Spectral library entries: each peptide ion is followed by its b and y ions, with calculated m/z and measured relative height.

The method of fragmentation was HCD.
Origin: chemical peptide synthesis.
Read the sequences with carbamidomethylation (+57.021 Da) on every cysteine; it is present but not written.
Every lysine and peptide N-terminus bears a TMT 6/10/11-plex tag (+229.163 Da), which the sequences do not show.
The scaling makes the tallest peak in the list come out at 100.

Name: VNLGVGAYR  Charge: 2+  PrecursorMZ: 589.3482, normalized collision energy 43
175.1190;100.0 = y_1
329.2386;46.0 = b_1
338.1823;10.0 = y_2
409.2194;6.0 = y_3
443.2816;67.0 = b_2
466.2408;15.0 = y_4
556.3656;23.0 = b_3
565.3093;8.0 = y_5
613.3871;91.0 = b_4
622.3307;23.0 = y_6
712.4555;22.0 = b_5
735.4148;12.0 = y_7
769.4769;61.0 = b_6
840.5141;25.0 = b_7
849.4577;37.0 = y_8

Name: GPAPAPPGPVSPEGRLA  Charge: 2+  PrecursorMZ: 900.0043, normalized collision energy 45
203.1390;7.0 = y_2
287.1917;96.0 = b_1
359.2401;4.0 = y_3
384.2444;29.0 = b_2
416.2616;39.0 = y_4
455.2816;100.0 = b_3
463.2587;2.0 = y_9(2+)
540.2958;2.0 = y_11(2+)
545.3042;2.0 = y_5
552.3343;13.0 = b_4
588.8222;5.0 = y_12(2+)
623.3714;40.0 = b_5
642.3569;16.0 = y_6
720.4242;2.0 = b_6
729.3890;11.0 = y_7
828.4574;2.0 = y_8
874.4984;6.0 = b_8
925.5101;6.0 = y_9
982.5316;8.0 = y_10
1079.5844;11.0 = y_11
1157.6516;1.0 = b_11
1176.6372;15.0 = y_12
1247.6743;3.0 = y_13
1344.7271;8.0 = y_14
1415.7642;1.0 = y_15
1512.8169;1.0 = y_16

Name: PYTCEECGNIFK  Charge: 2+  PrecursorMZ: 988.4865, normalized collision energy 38
327.2230;5.0 = b_1
376.2757;100.0 = y_1
490.2863;51.0 = b_2
523.3442;84.0 = y_2
591.3340;35.0 = b_3
636.4282;25.0 = y_3
750.4711;10.0 = y_4
751.3646;19.0 = b_4
807.4926;23.0 = y_5
880.4072;29.0 = b_5
967.5233;22.0 = y_6
1009.4498;30.0 = b_6
1096.5658;14.0 = y_7
1169.4805;9.0 = b_7
1225.6084;7.0 = y_8
1226.5020;10.0 = b_8
1340.5448;40.0 = b_9
1385.6390;7.0 = y_9
1453.6289;8.0 = b_10
1486.6868;6.0 = y_10
1600.6974;4.0 = b_11

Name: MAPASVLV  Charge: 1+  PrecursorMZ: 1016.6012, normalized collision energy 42
231.1703;3.0 = y_2
361.2107;100.0 = b_1
432.2478;56.0 = b_2
529.3006;7.0 = b_3
600.3377;14.0 = b_4
687.3697;15.0 = b_5
786.4381;1.0 = b_6

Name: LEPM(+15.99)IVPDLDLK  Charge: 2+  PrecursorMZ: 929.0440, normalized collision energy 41
343.2543;68.0 = b_1
376.2757;43.0 = y_1
472.2969;100.0 = b_2
489.3598;86.0 = y_2
569.3496;12.0 = b_3
604.3867;13.0 = y_3
716.3850;9.0 = b_4
717.4708;30.0 = y_4
829.4691;5.0 = b_5
832.4977;4.0 = y_5
928.5375;6.0 = b_6
929.5505;63.0 = y_6
1028.6189;10.0 = y_7
1141.7030;3.0 = y_8

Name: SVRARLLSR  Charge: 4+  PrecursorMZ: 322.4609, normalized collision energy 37
175.1190;74.0 = y_1
262.1510;100.0 = y_2
267.1748;15.0 = b_5(3+)
286.6895;37.0 = b_3(2+)
317.2022;67.0 = b_1
322.2081;6.0 = b_4(2+)
322.7137;14.0 = y_5(2+)
324.2138;9.0 = y_8(3+)
358.2323;48.0 = y_6(2+)
375.2350;61.0 = y_3
416.2707;24.0 = b_2
436.2829;3.0 = y_7(2+)
488.3191;45.0 = y_4
513.3427;3.0 = b_7(2+)
643.4089;9.0 = b_4
644.4202;3.0 = y_5

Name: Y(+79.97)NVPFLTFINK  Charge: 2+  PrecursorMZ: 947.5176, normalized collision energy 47
376.2757;21.0 = y_1
473.1999;54.0 = b_1
490.3187;23.0 = y_2
587.2428;100.0 = b_2
603.4027;8.0 = y_3
686.3112;31.0 = b_3
750.4711;7.0 = y_4
783.3640;3.0 = b_4
851.5188;5.0 = y_5
930.4324;6.0 = b_5
964.6029;2.0 = y_6
1208.7241;2.0 = y_8

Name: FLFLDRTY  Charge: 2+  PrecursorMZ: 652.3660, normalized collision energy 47
182.0812;23.0 = y_1
283.1288;19.0 = y_2
377.2386;99.0 = b_1
439.2299;44.0 = y_3
490.3227;100.0 = b_2
554.2569;4.0 = y_4
637.3911;63.0 = b_3
667.3409;5.0 = y_5
750.4752;8.0 = b_4
814.4094;5.0 = y_6
865.5021;17.0 = b_5
927.4935;4.0 = y_7

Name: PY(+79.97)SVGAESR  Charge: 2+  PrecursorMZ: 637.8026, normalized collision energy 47
175.1190;82.0 = y_1
262.1510;100.0 = y_2
391.1936;6.0 = y_3
462.2307;8.0 = y_4
519.2521;22.0 = y_5
570.2526;13.0 = b_2
618.3206;9.0 = y_6
657.2847;27.0 = b_3
705.3526;12.0 = y_7
756.3531;12.0 = b_4
813.3745;33.0 = b_5
884.4117;10.0 = b_6
948.3823;5.0 = y_8
1013.4542;3.0 = b_7

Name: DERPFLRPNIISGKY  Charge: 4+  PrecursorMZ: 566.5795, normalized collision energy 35
182.0812;3.0 = y_1
315.6741;23.0 = b_3(2+)
345.1971;62.0 = b_1
452.2525;3.0 = b_9(3+)
474.2397;3.0 = b_2
489.9472;2.0 = b_10(3+)
527.6418;4.0 = b_11(3+)
539.3391;2.0 = y_2
545.3257;1.0 = y_12(3+)
556.6525;2.0 = b_12(3+)
572.3273;8.0 = b_7(2+)
596.3605;9.0 = y_3
597.3594;13.0 = y_13(3+)
638.8824;1.0 = y_9(2+)
640.3737;100.0 = y_14(3+)
683.3926;28.0 = y_4
768.9586;1.0 = y_11(2+)
796.4766;6.0 = y_5
817.4850;26.0 = y_12(2+)
862.9859;2.0 = b_13(2+)
909.5607;1.0 = y_6
1120.6564;1.0 = y_8

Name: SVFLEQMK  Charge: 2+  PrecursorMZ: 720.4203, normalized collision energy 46
317.2022;100.0 = b_1
376.2757;29.0 = y_1
416.2707;64.0 = b_2
507.3162;17.0 = y_2
563.3391;48.0 = b_3
635.3748;11.0 = y_3
676.4232;17.0 = b_4
764.4174;6.0 = y_4
805.4657;14.0 = b_5

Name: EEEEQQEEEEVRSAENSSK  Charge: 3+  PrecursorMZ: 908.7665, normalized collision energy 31
359.2128;34.4 = b_1
376.2757;15.6 = y_1
463.3078;10.9 = y_2
488.2554;25.0 = b_2
550.3398;17.2 = y_3
554.3014;4.7 = y_8(2+)
603.8356;100.0 = y_9(2+)
617.2980;34.4 = b_3
664.3827;31.2 = y_4
668.3569;25.0 = y_10(2+)
732.8782;42.2 = y_11(2+)
746.3406;40.6 = b_4
793.4253;15.6 = y_5
797.3995;31.2 = y_12(2+)
861.9208;7.8 = y_13(2+)
864.4624;14.1 = y_6
874.3992;26.6 = b_5
887.4025;17.2 = b_12(2+)
925.9501;10.9 = y_14(2+)
930.9185;7.8 = b_13(2+)
951.4944;29.7 = y_7
966.4370;7.8 = b_14(2+)
989.9794;23.4 = y_15(2+)
1002.4578;23.4 = b_6
1030.9584;18.8 = b_15(2+)
1054.5007;23.4 = y_16(2+)
1087.9797;7.8 = b_16(2+)
1119.0220;20.3 = y_17(2+)
1131.5004;28.1 = b_7
1183.5433;26.6 = y_18(2+)
1260.5430;23.4 = b_8
1389.5856;12.5 = b_9
1518.6281;21.9 = b_10